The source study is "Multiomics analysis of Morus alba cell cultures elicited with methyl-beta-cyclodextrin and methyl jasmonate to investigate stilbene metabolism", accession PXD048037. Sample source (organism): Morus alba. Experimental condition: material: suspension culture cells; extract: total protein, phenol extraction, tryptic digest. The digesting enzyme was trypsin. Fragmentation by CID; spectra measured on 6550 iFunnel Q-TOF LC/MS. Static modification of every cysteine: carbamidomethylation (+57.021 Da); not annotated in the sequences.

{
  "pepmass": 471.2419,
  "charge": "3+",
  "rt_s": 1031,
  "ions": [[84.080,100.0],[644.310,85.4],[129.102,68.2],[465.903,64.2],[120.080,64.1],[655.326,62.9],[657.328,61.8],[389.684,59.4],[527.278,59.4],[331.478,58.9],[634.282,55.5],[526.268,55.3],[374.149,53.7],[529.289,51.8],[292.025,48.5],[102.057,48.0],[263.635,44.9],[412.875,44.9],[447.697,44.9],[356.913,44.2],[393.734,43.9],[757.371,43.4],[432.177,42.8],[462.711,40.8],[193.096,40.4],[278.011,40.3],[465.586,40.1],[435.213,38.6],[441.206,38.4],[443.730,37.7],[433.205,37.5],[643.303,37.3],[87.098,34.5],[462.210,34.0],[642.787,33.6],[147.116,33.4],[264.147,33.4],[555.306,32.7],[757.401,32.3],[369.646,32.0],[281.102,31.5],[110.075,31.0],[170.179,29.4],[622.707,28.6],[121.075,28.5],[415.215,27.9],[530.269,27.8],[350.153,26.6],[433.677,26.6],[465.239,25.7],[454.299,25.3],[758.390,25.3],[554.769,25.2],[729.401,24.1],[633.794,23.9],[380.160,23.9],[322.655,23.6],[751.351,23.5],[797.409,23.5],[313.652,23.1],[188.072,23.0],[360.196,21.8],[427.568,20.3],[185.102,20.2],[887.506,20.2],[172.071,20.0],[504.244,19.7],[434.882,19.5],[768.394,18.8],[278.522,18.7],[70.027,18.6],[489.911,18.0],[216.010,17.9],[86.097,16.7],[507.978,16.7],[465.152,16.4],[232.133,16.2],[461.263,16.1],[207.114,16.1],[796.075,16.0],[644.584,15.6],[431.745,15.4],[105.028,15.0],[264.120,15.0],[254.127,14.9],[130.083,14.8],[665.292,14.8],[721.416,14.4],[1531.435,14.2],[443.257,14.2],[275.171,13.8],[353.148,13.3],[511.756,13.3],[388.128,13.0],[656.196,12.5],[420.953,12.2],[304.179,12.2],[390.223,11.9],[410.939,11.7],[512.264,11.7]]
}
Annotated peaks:
- y1 +K, 147.12
- y2 +Q, 275.17
- y4 +HN, 526.27
- y5 +E, 655.33
- y6 +L, 768.39
- y9 2+ +PEN, 554.77
- b2 +FR, 304.18
- b4 +PE, 530.27
- b5 +N, 644.31
- b5 2+, 322.66
- b6 +L, 757.40
- b7 2+ +E, 443.73
- b8 2+ +H, 512.26
- y1-H2O, 129.10
- y7-NH3 2+, 433.21
- b5-H2O 2+, 313.65
- b7-NH3 2+, 435.21
- a6, 729.40
- p-H2O 3+, 465.24
- Imm-K-NH3, 84.08
- Imm-L/I, 86.10
- Imm-F, 120.08
Candidate sequences:
1) FRPENLEHNQK, 0.99
Mods: none
Formula: C61H94N20O19
Calculated mass: 1410.7004 Da
Precursor error: +2.4 ppm
Share of listed intensity explained: 27%
Bond coverage: 8 of 10
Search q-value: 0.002
Protein: NADP-dependent oxidoreductase domain-containing protein (L484_022319, W9QJ44)
Protein positions: 239-249
Measured neutral mass: 1410.704 Da
Order not fixed by the main ion series: F1-R2, P3-E4